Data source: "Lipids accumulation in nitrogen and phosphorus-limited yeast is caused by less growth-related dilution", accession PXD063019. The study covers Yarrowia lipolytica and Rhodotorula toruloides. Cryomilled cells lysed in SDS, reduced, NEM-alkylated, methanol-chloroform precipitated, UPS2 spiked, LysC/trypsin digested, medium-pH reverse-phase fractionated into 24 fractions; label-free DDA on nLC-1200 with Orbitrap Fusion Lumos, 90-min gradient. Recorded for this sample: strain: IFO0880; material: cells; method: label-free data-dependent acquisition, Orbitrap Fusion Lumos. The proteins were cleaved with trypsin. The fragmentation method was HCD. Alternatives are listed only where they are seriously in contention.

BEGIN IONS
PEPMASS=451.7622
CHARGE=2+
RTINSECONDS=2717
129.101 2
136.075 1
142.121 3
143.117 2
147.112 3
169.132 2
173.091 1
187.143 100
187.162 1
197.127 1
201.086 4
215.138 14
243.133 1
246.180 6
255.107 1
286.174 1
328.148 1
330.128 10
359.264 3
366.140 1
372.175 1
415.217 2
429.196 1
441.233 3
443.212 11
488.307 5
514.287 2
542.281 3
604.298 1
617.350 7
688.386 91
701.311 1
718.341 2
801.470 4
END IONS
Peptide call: TIAEELVK
Probability correct: 99%
Theoretical neutral mass: 901.5120 Da
Precursor mass error: -2.4 ppm
Matched intensity: 91%
Bond coverage: 7 of 7
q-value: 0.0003
Neutral mass: 901.510 Da
Order taken from the database: none
Interpreted peaks: y1-H2O at 129.101; y1 at 147.112; internal-AE-CO at 173.091; a2 at 187.143; b2-H2O at 197.127; internal-AE at 201.086; b2 at 215.138; internal-EL at 243.133; y2 at 246.180; b3 at 286.174; internal-AEE at 330.128; y3 at 359.264; internal-EEL at 372.175; b4 at 415.217; internal-IAEE at 443.212; y4 at 488.307; y5 at 617.350; y6 at 688.386; y7 at 801.470